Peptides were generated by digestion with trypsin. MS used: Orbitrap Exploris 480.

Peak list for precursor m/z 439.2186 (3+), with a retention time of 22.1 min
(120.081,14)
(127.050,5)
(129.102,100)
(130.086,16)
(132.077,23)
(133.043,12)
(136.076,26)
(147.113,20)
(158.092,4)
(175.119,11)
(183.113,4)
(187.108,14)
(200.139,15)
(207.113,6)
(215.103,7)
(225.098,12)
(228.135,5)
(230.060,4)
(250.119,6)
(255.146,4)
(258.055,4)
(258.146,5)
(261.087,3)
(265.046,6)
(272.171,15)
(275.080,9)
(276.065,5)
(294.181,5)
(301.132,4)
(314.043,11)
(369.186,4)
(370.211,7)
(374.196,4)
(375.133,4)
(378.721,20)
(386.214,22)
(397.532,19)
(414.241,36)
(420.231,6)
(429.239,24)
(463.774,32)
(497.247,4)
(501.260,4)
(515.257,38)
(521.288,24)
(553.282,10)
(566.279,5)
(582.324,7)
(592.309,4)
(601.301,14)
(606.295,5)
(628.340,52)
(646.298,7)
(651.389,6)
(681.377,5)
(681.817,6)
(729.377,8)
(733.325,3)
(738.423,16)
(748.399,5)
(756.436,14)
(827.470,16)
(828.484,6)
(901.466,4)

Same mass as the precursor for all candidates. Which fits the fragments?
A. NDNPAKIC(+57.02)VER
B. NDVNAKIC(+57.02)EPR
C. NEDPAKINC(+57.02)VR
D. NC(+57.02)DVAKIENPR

D, that is, NC(+57.02)DVAKIENPR.

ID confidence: 99%
Peak labels: 175.119 [y1], 272.171 [y2], 386.214 [y3], 515.257 [y4], 628.340 [y5], 756.436 [y6], 378.721 [y6²⁺], 827.470 [y7], 414.241 [y7²⁺], 463.774 [y8²⁺], 521.288 [y9²⁺], 601.301 [y10²⁺], 275.080 [b2], 158.092 [y1-NH3], 255.146 [y2-NH3], 369.186 [y3-NH3], 497.247 [y4-H2O], 738.423 [y6-H2O], 370.211 [y6-NH3²⁺], 258.055 [b2-NH3], 187.108 [int. DV-CO], 200.139 [int. AK], 215.103 [int. DV], 276.065 [int. C(+57.02)D], 375.133 [int. C(+57.02)DV], 133.043 [C(cam) immonium]